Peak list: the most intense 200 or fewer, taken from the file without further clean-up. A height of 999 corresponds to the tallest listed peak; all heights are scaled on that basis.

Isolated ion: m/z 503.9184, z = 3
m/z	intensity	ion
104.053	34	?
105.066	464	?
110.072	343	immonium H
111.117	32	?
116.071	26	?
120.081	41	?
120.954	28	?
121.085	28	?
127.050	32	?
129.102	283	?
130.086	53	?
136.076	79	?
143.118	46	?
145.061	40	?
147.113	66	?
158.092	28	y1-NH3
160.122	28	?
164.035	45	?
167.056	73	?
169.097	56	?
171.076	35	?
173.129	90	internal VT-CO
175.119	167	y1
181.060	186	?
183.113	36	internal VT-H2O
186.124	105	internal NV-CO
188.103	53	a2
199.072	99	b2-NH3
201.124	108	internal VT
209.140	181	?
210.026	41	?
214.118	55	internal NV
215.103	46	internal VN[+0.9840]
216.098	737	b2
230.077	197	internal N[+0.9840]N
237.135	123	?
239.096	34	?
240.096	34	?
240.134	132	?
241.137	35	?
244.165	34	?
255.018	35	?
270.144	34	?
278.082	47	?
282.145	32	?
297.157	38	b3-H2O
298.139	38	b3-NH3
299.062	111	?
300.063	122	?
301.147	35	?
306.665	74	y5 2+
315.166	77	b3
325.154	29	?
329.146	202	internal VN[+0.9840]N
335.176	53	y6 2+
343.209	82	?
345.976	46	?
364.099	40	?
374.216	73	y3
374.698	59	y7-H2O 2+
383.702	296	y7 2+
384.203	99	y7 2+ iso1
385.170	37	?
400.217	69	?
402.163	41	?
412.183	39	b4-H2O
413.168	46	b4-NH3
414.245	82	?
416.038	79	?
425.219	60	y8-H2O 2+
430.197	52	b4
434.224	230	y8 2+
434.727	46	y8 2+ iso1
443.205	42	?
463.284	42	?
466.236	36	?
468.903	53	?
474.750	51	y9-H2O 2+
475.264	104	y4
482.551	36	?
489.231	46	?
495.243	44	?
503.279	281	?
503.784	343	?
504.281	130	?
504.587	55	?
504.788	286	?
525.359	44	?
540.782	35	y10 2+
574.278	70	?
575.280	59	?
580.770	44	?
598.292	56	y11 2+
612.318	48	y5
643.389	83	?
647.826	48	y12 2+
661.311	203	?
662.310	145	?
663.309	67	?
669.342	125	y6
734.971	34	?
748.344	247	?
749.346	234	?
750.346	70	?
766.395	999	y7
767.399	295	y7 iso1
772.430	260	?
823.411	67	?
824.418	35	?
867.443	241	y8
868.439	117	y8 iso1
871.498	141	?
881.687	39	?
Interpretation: SQVN[+0.9840]NVTPGHTAQR
Reliability: 95%
Calculated mass: 1508.7332 Da; Precursor mass error: +0.1 ppm; Explained intensity: 47%; From protein: Protein aurora borealis (Bora, Q8BS90); Position in protein: 498-511

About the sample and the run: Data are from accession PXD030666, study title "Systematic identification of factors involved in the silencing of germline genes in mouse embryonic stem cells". Sample species: Mus musculus. The study seeks factors that silence germline genes in mouse embryonic stem cells, using a genome-wide CRISPR knockout screen with a Dazl-GFP reporter. For proteomics, endogenous USP7 was immunoprecipitated from wild-type and Usp7-knockout embryonic stem cells in three independent experiments. The knockout cells serve as the negative control for identifying USP7 interactors. The sample: material: embryonic stem cells; genotype: Usp7 knockout; treatment: anti-USP7 immunoprecipitation; extract: USP7 immunoprecipitate. The proteins were cleaved with trypsin. Data were collected on Q Exactive Plus.